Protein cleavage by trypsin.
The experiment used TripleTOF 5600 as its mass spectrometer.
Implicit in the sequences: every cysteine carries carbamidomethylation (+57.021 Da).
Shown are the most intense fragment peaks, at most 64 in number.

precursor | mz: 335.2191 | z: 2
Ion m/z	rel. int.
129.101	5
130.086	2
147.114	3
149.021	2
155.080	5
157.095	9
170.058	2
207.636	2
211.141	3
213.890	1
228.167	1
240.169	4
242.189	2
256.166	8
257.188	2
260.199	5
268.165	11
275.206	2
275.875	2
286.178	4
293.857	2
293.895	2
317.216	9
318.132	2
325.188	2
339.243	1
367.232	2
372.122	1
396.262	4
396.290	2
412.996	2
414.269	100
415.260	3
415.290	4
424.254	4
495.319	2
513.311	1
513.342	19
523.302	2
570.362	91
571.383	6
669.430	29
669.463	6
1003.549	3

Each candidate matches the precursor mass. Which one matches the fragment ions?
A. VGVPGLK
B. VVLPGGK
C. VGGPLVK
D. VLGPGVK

Best fit: A
Per candidate, the matched b and y ions number 9 for A, 2 for B, 5 for C and 4 for D.

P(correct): 99%
Assignments:
147.114,y_1
260.199,y_2
317.216,y_3
414.269,y_4
207.636,y_4^2+
513.342,y_5
570.362,y_6
157.095,b_2
256.166,b_3
130.086,y_1-NH3
396.262,y_4-H2O
129.101,a_2
228.167,a_3
669.430,parent
155.080,PG internal
268.165,PGL internal
367.232,VPGL internal